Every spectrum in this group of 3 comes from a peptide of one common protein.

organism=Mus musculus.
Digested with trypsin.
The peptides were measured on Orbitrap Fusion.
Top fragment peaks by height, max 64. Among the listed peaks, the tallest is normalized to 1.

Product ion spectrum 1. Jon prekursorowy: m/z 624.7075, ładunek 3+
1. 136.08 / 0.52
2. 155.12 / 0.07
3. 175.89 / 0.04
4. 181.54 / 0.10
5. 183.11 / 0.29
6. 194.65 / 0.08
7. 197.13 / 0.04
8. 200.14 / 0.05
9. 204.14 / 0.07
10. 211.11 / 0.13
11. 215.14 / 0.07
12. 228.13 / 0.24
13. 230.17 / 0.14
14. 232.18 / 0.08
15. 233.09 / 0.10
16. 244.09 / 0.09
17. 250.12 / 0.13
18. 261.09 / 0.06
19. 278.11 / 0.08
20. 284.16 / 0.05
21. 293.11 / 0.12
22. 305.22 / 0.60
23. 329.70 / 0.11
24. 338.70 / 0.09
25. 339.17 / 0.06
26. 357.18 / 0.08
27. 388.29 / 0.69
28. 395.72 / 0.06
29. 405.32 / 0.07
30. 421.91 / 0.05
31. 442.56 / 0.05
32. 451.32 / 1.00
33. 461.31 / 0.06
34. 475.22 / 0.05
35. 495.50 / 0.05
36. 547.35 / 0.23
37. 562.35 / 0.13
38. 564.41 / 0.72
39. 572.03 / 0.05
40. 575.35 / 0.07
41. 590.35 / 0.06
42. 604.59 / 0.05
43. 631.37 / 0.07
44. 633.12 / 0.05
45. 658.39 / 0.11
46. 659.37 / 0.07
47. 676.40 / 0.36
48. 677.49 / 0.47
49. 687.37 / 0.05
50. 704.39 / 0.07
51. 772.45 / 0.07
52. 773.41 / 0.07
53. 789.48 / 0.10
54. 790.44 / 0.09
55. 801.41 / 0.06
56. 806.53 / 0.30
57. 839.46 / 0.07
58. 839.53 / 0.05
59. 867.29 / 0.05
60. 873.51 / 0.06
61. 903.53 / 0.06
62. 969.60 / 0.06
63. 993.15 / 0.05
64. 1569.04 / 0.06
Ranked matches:
- LNEK(+304.21)NYELLK(+304.21) (99%)
Assigned peaks: 136.08 -> imm. Y | 200.14 -> a2 | 211.11 -> b2-NH3 | 228.13 -> b2 | 244.09 -> internal NE | 250.12 -> internal NY-CO | 278.11 -> internal NY | 293.11 -> internal YE | 305.22 -> tag ion | 339.17 -> b3-H2O | 357.18 -> b3 | 451.32 -> y1 | 547.35 -> internal K(+304.21)N | 562.35 -> internal EK(+304.21) | 564.41 -> y2 | 658.39 -> internal NEK(+304.21)-H2O | 676.40 -> internal NEK(+304.21) | 677.49 -> y3 | 772.45 -> b4-NH3 | 789.48 -> b4 | 790.44 -> internal NEK(+304.21)N | 806.53 -> y4 | 839.46 -> internal EK(+304.21)NY | 903.53 -> b5 | 969.60 -> y5

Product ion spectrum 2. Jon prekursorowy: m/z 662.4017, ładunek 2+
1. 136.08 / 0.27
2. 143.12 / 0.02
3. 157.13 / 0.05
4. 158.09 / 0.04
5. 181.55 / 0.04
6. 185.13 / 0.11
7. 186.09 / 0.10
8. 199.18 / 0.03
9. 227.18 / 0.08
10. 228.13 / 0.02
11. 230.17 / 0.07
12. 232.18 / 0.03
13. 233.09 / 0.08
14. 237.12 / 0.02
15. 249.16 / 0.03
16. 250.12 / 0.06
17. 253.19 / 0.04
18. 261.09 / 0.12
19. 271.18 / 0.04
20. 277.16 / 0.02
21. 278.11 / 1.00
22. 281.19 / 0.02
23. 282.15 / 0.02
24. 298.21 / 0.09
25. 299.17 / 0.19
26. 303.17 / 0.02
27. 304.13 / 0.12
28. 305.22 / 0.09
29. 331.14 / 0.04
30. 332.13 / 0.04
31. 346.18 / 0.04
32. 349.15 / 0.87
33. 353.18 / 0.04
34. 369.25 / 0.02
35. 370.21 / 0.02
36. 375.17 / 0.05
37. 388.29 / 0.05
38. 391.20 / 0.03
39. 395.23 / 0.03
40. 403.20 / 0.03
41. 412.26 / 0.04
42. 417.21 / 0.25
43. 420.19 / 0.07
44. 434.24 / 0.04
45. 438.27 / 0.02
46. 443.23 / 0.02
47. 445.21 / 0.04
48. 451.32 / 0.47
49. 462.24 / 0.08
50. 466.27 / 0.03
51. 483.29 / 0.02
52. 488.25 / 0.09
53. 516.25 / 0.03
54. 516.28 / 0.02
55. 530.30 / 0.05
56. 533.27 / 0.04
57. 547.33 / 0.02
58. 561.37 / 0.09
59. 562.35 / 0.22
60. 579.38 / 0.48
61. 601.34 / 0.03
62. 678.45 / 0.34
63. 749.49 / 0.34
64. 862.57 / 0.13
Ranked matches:
- YNALLAVQK(+304.21) (99%)
Assigned peaks: 136.08 -> imm. Y | 157.13 -> internal AL-CO | 158.09 -> internal NA-CO | 185.13 -> internal AL | 186.09 -> internal NA | 199.18 -> internal LL-CO | 227.18 -> internal LL | 228.13 -> internal VQ | 250.12 -> a2 | 261.09 -> b2-NH3 | 278.11 -> b2 | 298.21 -> internal ALL | 299.17 -> internal NAL | 305.22 -> tag ion | 331.14 -> b3-H2O | 332.13 -> b3-NH3 | 349.15 -> b3 | 369.25 -> internal ALLA | 412.26 -> internal NALL | 434.24 -> a4 | 445.21 -> b4-NH3 | 451.32 -> y1 | 462.24 -> b4 | 561.37 -> y2-H2O | 562.35 -> y2-NH3 | 579.38 -> y2 | 678.45 -> y3 | 749.49 -> y4 | 862.57 -> y5

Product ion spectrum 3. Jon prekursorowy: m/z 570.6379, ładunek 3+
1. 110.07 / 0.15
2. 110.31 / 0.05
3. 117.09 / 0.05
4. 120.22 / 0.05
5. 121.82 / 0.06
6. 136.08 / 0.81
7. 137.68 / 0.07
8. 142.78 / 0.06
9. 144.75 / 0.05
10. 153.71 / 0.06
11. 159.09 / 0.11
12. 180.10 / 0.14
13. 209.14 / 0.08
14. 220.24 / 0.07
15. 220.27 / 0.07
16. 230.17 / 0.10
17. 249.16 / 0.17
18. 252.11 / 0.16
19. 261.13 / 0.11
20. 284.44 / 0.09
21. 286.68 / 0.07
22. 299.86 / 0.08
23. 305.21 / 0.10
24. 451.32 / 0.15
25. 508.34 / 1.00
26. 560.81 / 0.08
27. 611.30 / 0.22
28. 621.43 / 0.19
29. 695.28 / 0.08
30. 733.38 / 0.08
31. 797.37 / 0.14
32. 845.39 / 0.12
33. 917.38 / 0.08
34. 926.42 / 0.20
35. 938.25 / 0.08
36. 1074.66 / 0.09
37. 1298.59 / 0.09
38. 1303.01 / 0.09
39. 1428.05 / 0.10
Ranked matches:
- LM(+15.99)VHNWEYLGK(+304.21) (99%)
Assigned peaks: 110.07 -> imm. H | 136.08 -> imm. Y | 159.09 -> imm. W | 252.11 -> internal HN | 261.13 -> b2 | 305.21 -> tag ion | 451.32 -> y1 | 508.34 -> y2 | 611.30 -> b5 | 621.43 -> y3 | 733.38 -> b6-CH4SO | 797.37 -> b6 | 926.42 -> b7

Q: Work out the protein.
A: V-type proton ATPase subunit H (Atp6v1h, Q8BVE3).

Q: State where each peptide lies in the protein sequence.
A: LNEKNYELLK (383-392), YNALLAVQK (450-458), LMVHNWEYLGK (459-469).

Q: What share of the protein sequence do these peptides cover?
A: The coverage comes to 30 of 483 residues, or 6%.